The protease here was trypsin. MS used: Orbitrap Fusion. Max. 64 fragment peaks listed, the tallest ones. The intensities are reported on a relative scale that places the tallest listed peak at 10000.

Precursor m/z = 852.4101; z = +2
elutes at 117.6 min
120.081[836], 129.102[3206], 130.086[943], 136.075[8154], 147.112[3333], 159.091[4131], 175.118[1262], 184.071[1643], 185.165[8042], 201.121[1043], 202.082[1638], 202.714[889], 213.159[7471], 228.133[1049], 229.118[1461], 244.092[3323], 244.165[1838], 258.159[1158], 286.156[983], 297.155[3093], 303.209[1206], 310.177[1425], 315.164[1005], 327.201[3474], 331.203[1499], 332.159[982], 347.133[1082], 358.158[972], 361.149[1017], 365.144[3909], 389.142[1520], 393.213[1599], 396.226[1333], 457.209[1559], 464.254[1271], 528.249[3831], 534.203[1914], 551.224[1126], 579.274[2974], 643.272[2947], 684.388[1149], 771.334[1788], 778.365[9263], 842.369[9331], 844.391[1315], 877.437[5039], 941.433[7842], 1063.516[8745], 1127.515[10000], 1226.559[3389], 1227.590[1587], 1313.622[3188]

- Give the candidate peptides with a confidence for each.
  VLNSYWVAQDAM[+15.9949]YK
P(correct): 99%
Other candidates: n/a

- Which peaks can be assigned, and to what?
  {"y1": 147.112, "y2": 310.177, "y3": 457.209, "y4": 528.249, "y5": 643.272, "y6": 771.334, "y7": 842.369, "y8": 941.433, "y9": 1127.515, "b2": 213.159, "b3": 327.201, "y1-18": 129.102, "y1-17": 130.086, "y3-64": 393.213, "y5-64": 579.274, "y7-64": 778.365, "y8-64": 877.437, "y9-64": 1063.516, "b4-18": 396.226, "a2": 185.165, "NS-18 internal": 184.071, "NS internal": 202.082, "LN internal": 228.133, "QD internal": 244.092, "WV-28 internal": 258.159, "WV internal": 286.156, "LNS-18 internal": 297.155, "LNS internal": 315.164, "NSY-18 internal": 347.133, "NSY internal": 365.144, "NSYW internal": 551.224, "Y immonium": 136.075, "W immonium": 159.091}

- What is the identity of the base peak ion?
  Ion y9 is the peak at m/z 1127.515: the last 9 residues (WVAQDAMYK), charge 1+.

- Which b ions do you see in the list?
  b2 and b3.

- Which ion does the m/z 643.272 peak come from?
  The peak at m/z 643.272 comes from y5, that is, the last 5 residues (DAMYK), charge 1+.